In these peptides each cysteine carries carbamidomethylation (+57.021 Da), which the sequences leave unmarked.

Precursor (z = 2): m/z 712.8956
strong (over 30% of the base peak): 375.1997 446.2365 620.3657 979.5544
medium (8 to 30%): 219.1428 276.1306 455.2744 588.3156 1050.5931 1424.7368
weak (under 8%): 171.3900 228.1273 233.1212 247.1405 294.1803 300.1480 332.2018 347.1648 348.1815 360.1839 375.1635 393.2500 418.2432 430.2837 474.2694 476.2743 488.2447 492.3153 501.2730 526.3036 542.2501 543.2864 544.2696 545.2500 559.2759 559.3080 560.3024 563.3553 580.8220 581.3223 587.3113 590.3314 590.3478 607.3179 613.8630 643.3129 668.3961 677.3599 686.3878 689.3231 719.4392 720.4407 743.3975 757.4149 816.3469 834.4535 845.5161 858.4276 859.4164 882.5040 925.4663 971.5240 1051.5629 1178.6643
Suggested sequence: VFQAPYVGAVVFK (99%)
PTMs: none; Monoisotopic mass: 1423.7864 Da; Matched intensity: 63%; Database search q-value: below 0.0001; Measured neutral mass: 1423.777 Da
Fragment matches: 247.1405 (b2), 276.1306 (int FQ), 294.1803 (y2), 375.1997 (b3), 393.2500 (y3), 418.2432 (a4), 446.2365 (b4), 488.2447 (int PYVGA), 492.3153 (y4), 543.2864 (b5), 563.3553 (y5), 581.3223 (y11-17^2), 587.3113 (int PYVGAV), 620.3657 (y6), 689.3231 (b6-17), 719.4392 (y7), 882.5040 (y8), 979.5544 (y9), 1050.5931 (y10), 1178.6643 (y11)

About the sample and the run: Protein cleavage by trypsin.